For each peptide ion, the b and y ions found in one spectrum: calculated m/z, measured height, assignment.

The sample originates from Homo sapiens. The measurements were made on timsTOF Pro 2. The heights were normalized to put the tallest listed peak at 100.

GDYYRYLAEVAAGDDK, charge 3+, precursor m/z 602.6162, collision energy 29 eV
262.140 34 y2
328.145 32 b5 2+
336.119 36 b3
338.169 35 y7 2+
377.167 29 y3
434.188 79 y4
438.209 27 y9 2+
466.219 24 b7 2+
499.182 14 b4
501.738 35 b8 2+
505.225 76 y5
566.259 59 b9 2+
576.262 100 y6
576.283 26 y11 2+
615.793 60 b10 2+
651.312 27 b11 2+
654.333 27 y12 2+
655.283 49 b5
675.331 52 y7
735.865 26 y13 2+
804.373 43 y8
817.396 23 y14 2+
818.347 24 b6
875.411 44 y9
931.431 15 b7
988.495 21 y10
1002.468 78 b8
1131.510 52 b9
1151.558 11 y11
1230.579 26 b10
1301.616 13 b11

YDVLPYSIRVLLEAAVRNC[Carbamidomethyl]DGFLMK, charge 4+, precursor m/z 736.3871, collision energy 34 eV
278.153 70 y2
279.098 78 b2
378.166 92 b3
391.237 49 y3
491.250 100 b4
538.306 27 y4
595.327 54 y5
603.830 8 b10 2+
691.339 81 y12 2+
918.479 44 y16 2+
996.530 63 y17 2+
1226.646 56 y21 2+

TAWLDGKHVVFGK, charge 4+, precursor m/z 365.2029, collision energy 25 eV
343.703 100 y6 2+
351.203 63 y3
359.171 56 b3
436.261 58 y8 2+
450.271 42 y4
493.775 58 y9 2+
549.340 40 y5
554.301 63 b10 2+
686.398 55 y6
871.515 29 y8
986.542 42 y9

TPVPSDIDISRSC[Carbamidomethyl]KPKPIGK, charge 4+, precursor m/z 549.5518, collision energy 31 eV
204.134 44 y2
298.176 100 b3
395.229 43 b4
414.271 36 y4
591.312 53 b11 2+
629.358 39 y11 2+
639.419 20 y6
685.900 42 y12 2+
743.414 38 y13 2+
799.956 39 y14 2+
825.399 37 b8
857.469 99 y15 2+
900.985 42 y16 2+
949.512 42 y17 2+
1014.576 13 y9

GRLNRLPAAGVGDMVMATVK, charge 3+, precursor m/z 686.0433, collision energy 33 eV
327.214 53 b3
347.229 35 y3
418.266 69 y4
439.770 60 b8 2+
475.288 39 b9 2+
549.307 48 y5
581.844 44 b12 2+
597.358 59 b5
639.357 96 b13 2+
648.375 62 y6
704.878 33 b14 2+
730.386 26 y15 2+
754.412 100 b15 2+
779.415 65 y7
819.932 31 b16 2+
855.451 80 b17 2+
905.974 98 b18 2+
922.000 31 y18 2+
951.464 32 y9
955.509 45 b19 2+
1107.554 16 y11
1178.591 19 y12
1346.681 27 y14

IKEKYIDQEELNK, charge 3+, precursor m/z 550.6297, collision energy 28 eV
242.186 22 b2
261.156 24 y2
331.697 19 b5 2+
371.229 29 b3
374.240 62 y3
380.695 4 y6 2+
388.239 25 b6 2+
445.753 41 b7 2+
499.324 8 b4
503.282 46 y4
509.782 20 b8 2+
574.303 26 b9 2+
576.283 30 y9 2+
632.325 47 y5
638.825 45 b10 2+
640.330 46 y10 2+
662.387 25 b5
695.367 10 b11 2+
704.851 90 y11 2+
752.388 15 b12 2+
760.384 54 y6
768.899 100 y12 2+
775.471 22 b6
875.411 63 y7
890.498 10 b7
988.495 20 y8
1018.557 15 b8
1147.599 10 b9
1151.558 23 y9
1276.642 19 b10
1279.653 14 y10
1408.695 2 y11

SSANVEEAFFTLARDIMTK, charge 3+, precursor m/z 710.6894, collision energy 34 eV
246.108 15 b3
248.160 7 y2
360.151 22 b4
379.201 7 y3
459.220 14 b5
474.271 11 y8 2+
492.285 16 y4
524.795 15 y9 2+
588.262 4 b6
598.329 14 y10 2+
607.312 5 y5
671.863 21 y11 2+
707.382 15 y12 2+
763.413 17 y6
771.903 20 y13 2+
819.892 11 b15 2+
834.450 2 y7
836.424 100 y14 2+
885.958 50 y15 2+
942.980 43 y16 2+
947.534 11 y8
978.498 19 y17 2+
1022.014 8 y18 2+
1048.582 14 y9
1195.650 11 y10
1342.719 9 y11
1413.756 3 y12
1671.841 6 y14

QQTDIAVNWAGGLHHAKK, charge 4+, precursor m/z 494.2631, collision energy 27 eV
424.248 53 y8 2+
473.199 52 b4
483.304 42 y4
552.807 73 y10 2+
586.283 54 b5
609.828 59 y11 2+
620.363 41 y5
657.320 75 b6
659.362 60 y12 2+
790.468 34 y7
847.490 100 y8
870.432 62 b8